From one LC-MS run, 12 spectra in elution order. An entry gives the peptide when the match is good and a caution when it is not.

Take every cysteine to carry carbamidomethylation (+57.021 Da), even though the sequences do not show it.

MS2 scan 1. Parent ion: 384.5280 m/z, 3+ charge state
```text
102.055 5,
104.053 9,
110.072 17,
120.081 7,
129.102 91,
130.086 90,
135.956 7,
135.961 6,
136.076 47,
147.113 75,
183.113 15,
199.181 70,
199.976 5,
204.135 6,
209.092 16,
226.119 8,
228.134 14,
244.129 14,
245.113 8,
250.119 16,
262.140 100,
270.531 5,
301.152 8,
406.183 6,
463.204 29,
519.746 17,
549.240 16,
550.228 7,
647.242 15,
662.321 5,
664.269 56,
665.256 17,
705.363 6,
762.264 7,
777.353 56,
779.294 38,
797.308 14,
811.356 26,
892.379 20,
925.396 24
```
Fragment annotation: 147.113 is y1 | 262.140 is y2 | 811.356 is y6 | 406.183 is y6²⁺ | 925.396 is y7 | 463.204 is y7²⁺ | 519.746 is y8²⁺ | 129.102 is y1-H2O | 130.086 is y1-NH3 | 244.129 is y2-H2O | 245.113 is y2-NH3 | 199.181 is a2 | 228.134 is int IN | 549.240 is int NYRD | 550.228 is int YRDD | 136.076 is immonium Y
Proposed sequence: IINYRDDDK
How sure: confident, 99%
Order taken from the database: Y4-D7

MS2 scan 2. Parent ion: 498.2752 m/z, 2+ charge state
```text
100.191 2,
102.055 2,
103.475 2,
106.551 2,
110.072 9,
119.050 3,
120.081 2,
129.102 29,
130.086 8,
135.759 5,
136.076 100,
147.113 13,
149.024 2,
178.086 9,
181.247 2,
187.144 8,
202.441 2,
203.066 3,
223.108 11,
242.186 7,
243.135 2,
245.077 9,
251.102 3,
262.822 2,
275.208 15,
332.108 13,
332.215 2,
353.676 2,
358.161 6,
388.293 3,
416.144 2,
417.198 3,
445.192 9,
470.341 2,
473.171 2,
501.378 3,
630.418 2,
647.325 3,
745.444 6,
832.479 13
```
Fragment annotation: 147.113 is y1 | 275.208 is y2 | 388.293 is y3 | 501.378 is y4 | 630.418 is y5 | 745.444 is y6 | 832.479 is y7 | 251.102 is b2 | 129.102 is y1-H2O | 130.086 is y1-NH3 | 223.108 is a2 | 203.066 is int SD | 242.186 is int LK | 243.135 is int EL | 245.077 is int DE | 332.108 is int SDE | 358.161 is int DEL | 445.192 is int SDEL | 102.055 is immonium E | 136.076 is immonium Y
Proposed sequence: YSDELLKK
How sure: confident, 99%
Order taken from the database: none

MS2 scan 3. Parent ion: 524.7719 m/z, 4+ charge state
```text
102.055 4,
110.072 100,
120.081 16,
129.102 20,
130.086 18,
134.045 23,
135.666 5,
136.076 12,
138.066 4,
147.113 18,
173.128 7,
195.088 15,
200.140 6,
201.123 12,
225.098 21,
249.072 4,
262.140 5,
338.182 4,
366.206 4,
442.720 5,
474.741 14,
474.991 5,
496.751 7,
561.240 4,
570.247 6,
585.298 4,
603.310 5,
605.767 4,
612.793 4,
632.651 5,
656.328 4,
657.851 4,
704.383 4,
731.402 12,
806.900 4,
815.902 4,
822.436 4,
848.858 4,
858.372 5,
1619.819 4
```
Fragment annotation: 147.113 is y1 | 262.140 is y2 | 731.402 is y6 | 366.206 is y6²⁺ | 822.436 is y14²⁺ | 632.651 is y16³⁺ | 474.741 is y16⁴⁺ | 201.123 is b2 | 338.182 is b3 | 129.102 is y1-H2O | 130.086 is y1-NH3 | 173.128 is a2 | 225.098 is int SH | 102.055 is immonium E | 110.072 is immonium H | 136.076 is immonium Y | 474.991 is y16⁴⁺ M+1
Proposed sequence: LSHDNTGARYLHLAREDK
How sure: fairly confident, 90%
Order taken from the database: L1-S2, N5-H12, L13-E16

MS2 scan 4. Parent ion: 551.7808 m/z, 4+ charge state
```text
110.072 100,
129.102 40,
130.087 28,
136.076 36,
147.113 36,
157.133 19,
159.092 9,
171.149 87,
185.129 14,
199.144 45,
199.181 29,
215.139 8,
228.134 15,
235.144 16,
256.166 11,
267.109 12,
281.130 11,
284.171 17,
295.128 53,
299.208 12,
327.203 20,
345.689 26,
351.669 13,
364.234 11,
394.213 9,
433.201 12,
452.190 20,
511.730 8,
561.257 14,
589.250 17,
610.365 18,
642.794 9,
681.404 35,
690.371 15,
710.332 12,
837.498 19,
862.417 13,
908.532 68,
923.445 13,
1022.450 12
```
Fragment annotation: 147.113 is y1 | 351.669 is y6²⁺ | 299.208 is b3 | 908.532 is b10 | 129.102 is y1-H2O | 130.087 is y1-NH3 | 136.076 is immonium Y
Proposed sequence: GLKPTSIGPGPGYYNPNDQTK
How sure: tentative, 60%
Lower-ranked matches: other, tentative, 40%

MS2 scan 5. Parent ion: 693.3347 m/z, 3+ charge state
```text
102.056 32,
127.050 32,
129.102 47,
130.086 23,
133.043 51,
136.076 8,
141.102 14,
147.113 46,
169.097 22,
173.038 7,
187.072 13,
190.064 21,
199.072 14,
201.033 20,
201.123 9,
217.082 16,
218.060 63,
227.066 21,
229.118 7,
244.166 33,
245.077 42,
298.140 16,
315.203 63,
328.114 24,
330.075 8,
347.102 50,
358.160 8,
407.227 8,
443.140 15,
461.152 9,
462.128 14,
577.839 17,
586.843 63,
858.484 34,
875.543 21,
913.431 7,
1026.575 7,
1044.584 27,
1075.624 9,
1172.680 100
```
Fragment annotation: 147.113 is y1 | 315.203 is y3 | 875.543 is y7 | 1075.624 is y9 | 1172.680 is y10 | 586.843 is y10²⁺ | 218.060 is b2 | 347.102 is b3 | 462.128 is b4 | 129.102 is y1-H2O | 130.086 is y1-NH3 | 201.123 is y2-NH3 | 577.839 is y10-H2O²⁺ | 133.043 is a1 | 190.064 is a2 | 141.102 is int PA-CO | 169.097 is int PA | 187.072 is int GE | 199.072 is int DT-H2O | 217.082 is int DT | 227.066 is int ED-H2O | 245.077 is int ED | 298.140 is int PAE | 461.152 is int DEDT | 102.056 is immonium E | 136.076 is immonium Y
Proposed sequence: CGEDEDTVPAEYRLKPAK
How sure: fairly confident, 90%
Order taken from the database: C1-G2, E5-V8, A10-E11, Y12-K15, P16-A17

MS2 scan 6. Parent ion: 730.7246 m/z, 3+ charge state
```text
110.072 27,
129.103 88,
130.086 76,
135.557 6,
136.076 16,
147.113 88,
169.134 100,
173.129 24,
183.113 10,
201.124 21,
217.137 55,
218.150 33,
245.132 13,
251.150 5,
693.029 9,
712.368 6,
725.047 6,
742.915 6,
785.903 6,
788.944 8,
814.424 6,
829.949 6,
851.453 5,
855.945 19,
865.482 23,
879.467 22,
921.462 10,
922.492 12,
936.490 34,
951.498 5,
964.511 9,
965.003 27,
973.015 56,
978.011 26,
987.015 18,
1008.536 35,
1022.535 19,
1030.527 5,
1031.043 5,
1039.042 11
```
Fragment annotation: 147.113 is y1 | 218.150 is y2 | 865.482 is y15²⁺ | 1039.042 is y18²⁺ | 693.029 is y18³⁺ | 245.132 is b2 | 879.467 is b15²⁺ | 936.490 is b16²⁺ | 987.015 is b17²⁺ | 1022.535 is b18²⁺ | 129.103 is y1-H2O | 130.086 is y1-NH3 | 201.124 is y2-NH3 | 964.511 is y17-H2O²⁺ | 965.003 is y17-NH3²⁺ | 1030.527 is y18-NH3²⁺ | 712.368 is b12-NH3²⁺ | 785.903 is b13-NH3²⁺ | 978.011 is b17-H2O²⁺ | 217.137 is a2 | 725.047 is p-NH3³⁺ | 110.072 is immonium H
Proposed sequence: LMSEHGVRVQRFFVANTAK
How sure: fairly confident, 90%
Order taken from the database: S3-E4, H5-A15

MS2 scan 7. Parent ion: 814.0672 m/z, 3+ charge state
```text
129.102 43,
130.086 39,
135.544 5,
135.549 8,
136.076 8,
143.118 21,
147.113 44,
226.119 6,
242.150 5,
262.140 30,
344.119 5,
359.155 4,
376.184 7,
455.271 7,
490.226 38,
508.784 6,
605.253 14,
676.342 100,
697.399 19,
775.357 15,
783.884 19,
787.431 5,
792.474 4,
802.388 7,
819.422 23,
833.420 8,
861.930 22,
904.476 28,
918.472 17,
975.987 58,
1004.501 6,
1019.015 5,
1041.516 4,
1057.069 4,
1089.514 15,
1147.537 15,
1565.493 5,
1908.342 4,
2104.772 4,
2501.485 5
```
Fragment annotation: 147.113 is y1 | 262.140 is y2 | 376.184 is y3 | 490.226 is y5 | 605.253 is y6 | 775.357 is y8 | 1089.514 is y12 | 455.271 is b4 | 697.399 is b6 | 508.784 is b8²⁺ | 676.342 is b11²⁺ | 783.884 is b14²⁺ | 833.420 is b15²⁺ | 861.930 is b16²⁺ | 918.472 is b17²⁺ | 975.987 is b18²⁺ | 1004.501 is b19²⁺ | 1147.537 is b22²⁺ | 129.102 is y1-H2O | 130.086 is y1-NH3 | 359.155 is y3-NH3 | 143.118 is a2 | 242.150 is int LQ | 344.119 is int DGGN | 136.076 is immonium Y
Proposed sequence: GLQRLEYRGYDSAGVGLDGGNDK
How sure: confident, 99%
Order taken from the database: G1-R4, L5-E6, Y7-R8, G9-D11, S12-G14

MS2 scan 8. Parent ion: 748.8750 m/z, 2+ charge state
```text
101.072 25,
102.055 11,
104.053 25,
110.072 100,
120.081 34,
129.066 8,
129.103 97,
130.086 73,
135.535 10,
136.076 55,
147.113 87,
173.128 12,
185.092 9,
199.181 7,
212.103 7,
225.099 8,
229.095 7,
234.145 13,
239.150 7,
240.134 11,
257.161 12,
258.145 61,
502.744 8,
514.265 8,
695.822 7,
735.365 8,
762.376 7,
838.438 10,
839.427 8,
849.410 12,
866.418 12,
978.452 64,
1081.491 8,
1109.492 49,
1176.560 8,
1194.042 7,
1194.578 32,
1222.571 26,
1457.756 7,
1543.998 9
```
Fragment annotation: 147.113 is y1 | 735.365 is y6 | 762.376 is b6 | 849.410 is b7 | 978.452 is b8 | 1109.492 is b9 | 1222.571 is b10 | 129.103 is y1-H2O | 130.086 is y1-NH3 | 257.161 is y2-H2O | 258.145 is y2-NH3 | 102.055 is a1 | 1081.491 is a9 | 1194.578 is a10 | 101.072 is immonium Q | 104.053 is immonium M | 120.081 is immonium F
Proposed sequence: ETERFVSEMLQK
How sure: confident, 99%
Order taken from the database: E1-V6

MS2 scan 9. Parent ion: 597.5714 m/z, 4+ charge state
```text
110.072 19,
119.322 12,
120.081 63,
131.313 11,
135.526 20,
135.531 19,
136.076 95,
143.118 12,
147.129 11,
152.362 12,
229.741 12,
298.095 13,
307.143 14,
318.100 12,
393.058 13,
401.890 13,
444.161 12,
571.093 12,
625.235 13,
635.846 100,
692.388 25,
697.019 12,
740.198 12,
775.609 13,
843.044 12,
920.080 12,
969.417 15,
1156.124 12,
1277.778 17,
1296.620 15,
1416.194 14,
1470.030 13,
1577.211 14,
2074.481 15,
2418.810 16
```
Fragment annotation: 307.143 is y2 | 635.846 is b11²⁺ | 692.388 is b12²⁺ | 110.072 is immonium H | 136.076 is immonium Y
Proposed sequence: SRNNILRTSLDLYANVIHCK
How sure: tentative, 60%
Lower-ranked matches: other, tentative, 40%

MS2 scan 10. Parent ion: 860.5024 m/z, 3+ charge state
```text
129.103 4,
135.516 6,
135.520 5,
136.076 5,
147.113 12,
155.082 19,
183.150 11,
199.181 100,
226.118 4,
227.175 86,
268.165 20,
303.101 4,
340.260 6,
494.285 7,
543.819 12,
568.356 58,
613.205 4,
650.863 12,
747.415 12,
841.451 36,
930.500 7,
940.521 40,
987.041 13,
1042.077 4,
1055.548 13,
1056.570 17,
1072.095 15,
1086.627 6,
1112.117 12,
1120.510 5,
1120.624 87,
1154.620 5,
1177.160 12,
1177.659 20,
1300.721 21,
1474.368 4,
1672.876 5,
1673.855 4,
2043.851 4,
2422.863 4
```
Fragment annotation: 147.113 is y1 | 568.356 is y5 | 841.451 is y8 | 940.521 is y9 | 1055.548 is y10 | 1154.620 is y11 | 930.500 is y17²⁺ | 987.041 is y18²⁺ | 1072.095 is y20²⁺ | 1120.624 is y21²⁺ | 747.415 is y21³⁺ | 1177.160 is y22²⁺ | 227.175 is b2 | 340.260 is b3 | 129.103 is y1-H2O | 1112.117 is y21-NH3²⁺ | 199.181 is a2 | 155.082 is int PG | 268.165 is int LPG | 136.076 is immonium Y | 1177.659 is y22²⁺ M+1
Proposed sequence: LILPGLISSRIYVVDVGSEPRAPK
How sure: fairly confident, 90%
Order taken from the database: G5-L6, S8-V13, G17-E19, P20-P23

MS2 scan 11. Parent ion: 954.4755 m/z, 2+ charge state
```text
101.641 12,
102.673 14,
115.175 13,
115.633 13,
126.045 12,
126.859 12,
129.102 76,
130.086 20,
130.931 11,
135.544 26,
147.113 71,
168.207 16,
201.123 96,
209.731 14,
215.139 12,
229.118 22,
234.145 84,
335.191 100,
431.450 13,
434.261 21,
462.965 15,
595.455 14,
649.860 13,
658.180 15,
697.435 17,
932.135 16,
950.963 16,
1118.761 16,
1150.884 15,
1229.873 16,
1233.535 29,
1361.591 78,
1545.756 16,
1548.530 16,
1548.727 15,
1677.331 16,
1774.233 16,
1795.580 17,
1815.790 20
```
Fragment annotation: 147.113 is y1 | 234.145 is y2 | 335.191 is y3 | 434.261 is y4 | 229.118 is b2 | 1233.535 is b11 | 1361.591 is b12 | 129.102 is y1-H2O | 130.086 is y1-NH3 | 201.123 is a2 | 215.139 is int TI
Proposed sequence: DLEGTIRSDMDQIVTSK
How sure: fairly confident, 90%
Order taken from the database: D1-L2, E3-D11

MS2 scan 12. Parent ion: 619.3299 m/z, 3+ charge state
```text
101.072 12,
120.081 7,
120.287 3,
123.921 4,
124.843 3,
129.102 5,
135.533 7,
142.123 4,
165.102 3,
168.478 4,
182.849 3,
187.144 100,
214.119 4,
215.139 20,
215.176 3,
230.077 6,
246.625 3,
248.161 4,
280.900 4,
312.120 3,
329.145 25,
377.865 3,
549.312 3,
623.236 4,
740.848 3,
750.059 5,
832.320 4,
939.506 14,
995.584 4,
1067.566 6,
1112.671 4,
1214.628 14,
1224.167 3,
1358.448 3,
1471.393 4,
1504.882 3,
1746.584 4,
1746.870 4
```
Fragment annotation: 248.161 is y2 | 939.506 is y8 | 1067.566 is y9 | 1214.628 is y10 | 215.139 is b2 | 129.102 is y1-H2O | 187.144 is a2 | 214.119 is int VN | 230.077 is int ND | 329.145 is int VND | 101.072 is immonium Q | 120.081 is immonium F
Proposed sequence: TIVNDVFQGSMRIFTK
How sure: fairly confident, 90%
Order taken from the database: T1-I2, V3-V6, G9-F14, T15-K16

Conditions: Sample species: Mus musculus. The sample: fraction: SAX fraction pH 3. Proteolysis: trypsin. Fragmentation method: HCD.